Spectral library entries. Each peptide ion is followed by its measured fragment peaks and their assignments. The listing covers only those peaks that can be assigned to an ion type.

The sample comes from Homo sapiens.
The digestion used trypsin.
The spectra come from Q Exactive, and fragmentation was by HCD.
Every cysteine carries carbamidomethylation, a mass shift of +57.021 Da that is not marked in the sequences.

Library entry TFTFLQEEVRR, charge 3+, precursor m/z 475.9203
- 221.128 | 100.0 [a2],
- 120.081 | 81.9 [immonium F],
- 589.318 | 30.9 [y9^2],
- 175.119 | 23.4 [y1],
- 249.123 | 23.4 [b2],
- 101.071 | 14.4 [immonium Q],
- 465.261 | 10.9 [y7^2],
- 538.795 | 10.9 [y8^2],
- 799.405 | 6.5 [y6-NH3],
- 912.490 | 5.7 [y7-NH3],
- 671.348 | 5.6 [y5-NH3],
- 408.718 | 5.5 [y6^2],
- 112.087 | 5.0 [immonium R-NH3],
- 231.113 | 4.4 [b2-H2O],
- 242.149 | 3.9 [internal LQ]
Reliability: secure

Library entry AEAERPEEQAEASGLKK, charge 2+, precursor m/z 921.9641
- 129.102 | 100.0 [y1-H2O],
- 275.208 | 31.8 [y2],
- 1569.730 | 30.4 [b15 iso1],
- 1541.719 | 28.2 [a15 iso1],
- 1455.640 | 23.1 [b14],
- 1540.729 | 22.0 [a15],
- 1568.717 | 21.7 [b15],
- 557.269 | 16.9 [b5],
- 1240.538 | 14.6 [b11],
- 913.455 | 13.1 [precursor-NH3^2],
- 603.382 | 11.8 [y6],
- 147.113 | 11.7 [y1],
- 201.087 | 11.6 [b2],
- 1286.657 | 9.6 [y12],
- 1040.472 | 8.8 [b9],
- 532.346 | 8.5 [y5],
- 445.313 | 8.5 [y4],
- 1311.584 | 8.3 [b12],
- 242.186 | 7.6 [internal LK],
- 257.197 | 7.2 [y2-H2O],
- 1399.607 | 6.3 [b13 iso1],
- 1111.507 | 6.0 [b10],
- 130.086 | 5.9 [y1-NH3],
- 173.092 | 5.7 [a2],
- 1370.615 | 5.5 [a13],
- 388.291 | 5.4 [y3],
- 1398.615 | 5.4 [b13],
- 840.393 | 4.8 [b16-NH3^2],
- 783.361 | 4.6 [b7]
Reliability: secure

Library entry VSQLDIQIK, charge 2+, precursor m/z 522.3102
- 86.097 | 100.0 [immonium L/I],
- 101.071 | 98.4 [immonium Q],
- 159.112 | 53.1 [a2],
- 616.364 | 50.1 [y5],
- 729.448 | 48.3 [y6],
- 216.097 | 41.6 [internal SQ],
- 501.338 | 39.3 [y4],
- 84.045 | 35.9 [immonium Q-NH3],
- 147.112 | 33.6 [y1],
- 260.196 | 30.1 [y2],
- 357.175 | 29.0 [internal QLD],
- 242.149 | 28.5 [internal QL],
- 388.254 | 25.9 [y3],
- 371.227 | 25.5 [y3-NH3],
- 187.107 | 23.0 [b2],
- 129.102 | 22.6 [y1-H2O],
- 470.259 | 22.3 [internal QLDI],
- 840.481 | 20.4 [y7-NH3],
- 130.086 | 20.2 [y1-NH3],
- 370.244 | 19.5 [y3-H2O],
- 420.252 | 19.0 [y7-H2O^2],
- 944.543 | 17.6 [y8],
- 84.081 | 15.5 [immonium K-NH3],
- 201.123 | 15.2 [internal LD-CO],
- 297.155 | 13.5 [b3-H2O],
- 214.154 | 12.4 [internal QL-CO],
- 342.202 | 10.2 [internal LDI],
- 229.118 | 9.8 [internal LD]
Reliability: secure